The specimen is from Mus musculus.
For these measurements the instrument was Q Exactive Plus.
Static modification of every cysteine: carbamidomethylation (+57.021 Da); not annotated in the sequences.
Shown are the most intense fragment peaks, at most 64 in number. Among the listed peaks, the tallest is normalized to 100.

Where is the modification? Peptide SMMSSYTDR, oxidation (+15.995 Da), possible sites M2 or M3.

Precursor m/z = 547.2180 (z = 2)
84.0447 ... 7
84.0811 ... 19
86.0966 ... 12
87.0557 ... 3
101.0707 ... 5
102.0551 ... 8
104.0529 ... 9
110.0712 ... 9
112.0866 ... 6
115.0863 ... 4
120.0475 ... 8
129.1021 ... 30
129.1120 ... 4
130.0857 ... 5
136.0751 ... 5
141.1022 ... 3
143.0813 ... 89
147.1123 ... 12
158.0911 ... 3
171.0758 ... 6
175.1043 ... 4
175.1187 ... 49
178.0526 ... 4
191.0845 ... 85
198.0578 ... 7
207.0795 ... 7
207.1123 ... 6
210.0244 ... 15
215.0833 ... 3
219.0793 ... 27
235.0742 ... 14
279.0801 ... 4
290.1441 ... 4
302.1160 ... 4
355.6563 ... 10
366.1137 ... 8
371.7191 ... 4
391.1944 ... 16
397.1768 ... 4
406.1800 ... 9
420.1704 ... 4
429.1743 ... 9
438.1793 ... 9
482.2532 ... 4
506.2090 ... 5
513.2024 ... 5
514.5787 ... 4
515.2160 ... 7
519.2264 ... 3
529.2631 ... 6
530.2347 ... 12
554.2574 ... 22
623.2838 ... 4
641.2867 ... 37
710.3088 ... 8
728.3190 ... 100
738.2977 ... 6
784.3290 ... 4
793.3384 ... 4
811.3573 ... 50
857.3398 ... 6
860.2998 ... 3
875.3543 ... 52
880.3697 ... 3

b2 at 219.0793, y7++ at 438.1793 and y7 at 875.3543 will fit M3 but will not fit M2. M3 carries the modification: SMM(+15.99)SSYTDR.

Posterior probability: 99%
Fragment assignments: 175.1187 (y1), 290.1441 (y2), 391.1944 (y3), 554.2574 (y4), 641.2867 (y5), 728.3190 (y6), 875.3543 (y7), 438.1793 (y7++), 219.0793 (b2), 366.1137 (b3), 158.0911 (y1-NH3), 710.3088 (y6-H2O), 355.6563 (y6-H2O++), 811.3573 (y7-CH4SO), 857.3398 (y7-H2O), 406.1800 (y7-CH4SO++), 429.1743 (y7-H2O++), 302.1160 (b3-CH4SO), 191.0845 (a2), 515.2160 (parent-CH4SO++), 207.0795 (int(M(+15.99)S-CO)), 235.0742 (int(M(+15.99)S)), 279.0801 (int(MM(+15.99))), 104.0529 (immonium M), 112.0866 (immonium R-NH3), 129.1120 (immonium R), 136.0751 (immonium Y)